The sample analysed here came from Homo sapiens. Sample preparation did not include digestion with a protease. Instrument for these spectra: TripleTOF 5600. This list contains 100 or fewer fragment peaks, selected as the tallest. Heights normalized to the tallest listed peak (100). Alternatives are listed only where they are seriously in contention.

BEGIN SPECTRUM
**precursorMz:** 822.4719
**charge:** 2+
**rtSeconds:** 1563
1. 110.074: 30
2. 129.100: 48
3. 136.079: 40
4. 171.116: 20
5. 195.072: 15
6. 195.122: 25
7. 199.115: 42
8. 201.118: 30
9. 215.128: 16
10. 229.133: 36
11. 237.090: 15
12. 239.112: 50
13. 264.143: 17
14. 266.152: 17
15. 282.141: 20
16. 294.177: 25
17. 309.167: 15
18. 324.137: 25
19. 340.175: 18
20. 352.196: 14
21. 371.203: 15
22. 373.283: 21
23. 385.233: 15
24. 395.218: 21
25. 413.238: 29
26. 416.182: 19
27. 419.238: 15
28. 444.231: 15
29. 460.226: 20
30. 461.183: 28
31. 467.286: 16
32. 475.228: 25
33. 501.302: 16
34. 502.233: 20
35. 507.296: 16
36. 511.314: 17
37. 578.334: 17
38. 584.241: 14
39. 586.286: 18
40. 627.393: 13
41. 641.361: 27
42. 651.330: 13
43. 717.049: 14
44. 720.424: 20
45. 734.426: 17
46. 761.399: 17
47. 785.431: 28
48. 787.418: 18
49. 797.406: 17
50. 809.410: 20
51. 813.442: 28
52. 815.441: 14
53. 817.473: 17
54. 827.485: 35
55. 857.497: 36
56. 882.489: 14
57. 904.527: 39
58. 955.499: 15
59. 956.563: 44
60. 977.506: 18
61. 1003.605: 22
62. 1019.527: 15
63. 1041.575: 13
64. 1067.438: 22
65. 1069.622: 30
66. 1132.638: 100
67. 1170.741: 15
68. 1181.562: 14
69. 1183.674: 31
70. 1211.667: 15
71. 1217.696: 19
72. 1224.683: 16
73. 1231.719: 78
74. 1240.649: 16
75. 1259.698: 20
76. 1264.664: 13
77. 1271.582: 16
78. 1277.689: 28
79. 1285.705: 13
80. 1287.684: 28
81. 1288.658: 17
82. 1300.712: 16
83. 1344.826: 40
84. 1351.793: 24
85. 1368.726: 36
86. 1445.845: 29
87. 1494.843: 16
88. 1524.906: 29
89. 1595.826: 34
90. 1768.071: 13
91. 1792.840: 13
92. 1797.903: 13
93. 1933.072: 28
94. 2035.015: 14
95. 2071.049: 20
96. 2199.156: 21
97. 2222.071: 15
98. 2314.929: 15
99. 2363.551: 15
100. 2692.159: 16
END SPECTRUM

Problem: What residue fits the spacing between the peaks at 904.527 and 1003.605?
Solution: A residue mass of 99.068, that of valine (V), matches the observed gap of 99.078.

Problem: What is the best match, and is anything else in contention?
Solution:
1. TPTLVEVSRSLGKVGT: 0.99

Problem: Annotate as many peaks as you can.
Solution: 817.473 is y8; 904.527 is y9; 1003.605 is y10; 1132.638 is y11; 1231.719 is y12; 1344.826 is y13; 1445.845 is y14; 199.115 is b2; 413.238 is b4; 641.361 is b6; 827.485 is b8; 1183.674 is b11; 1240.649 is b12; 734.426 is b14²⁺; 1524.906 is b15; 444.231 is y5-NH3; 282.141 is b3-H2O; 395.218 is b4-H2O; 809.410 is b8-H2O; 1351.793 is b13-NH3; 171.116 is a2; 813.442 is parent-H2O²⁺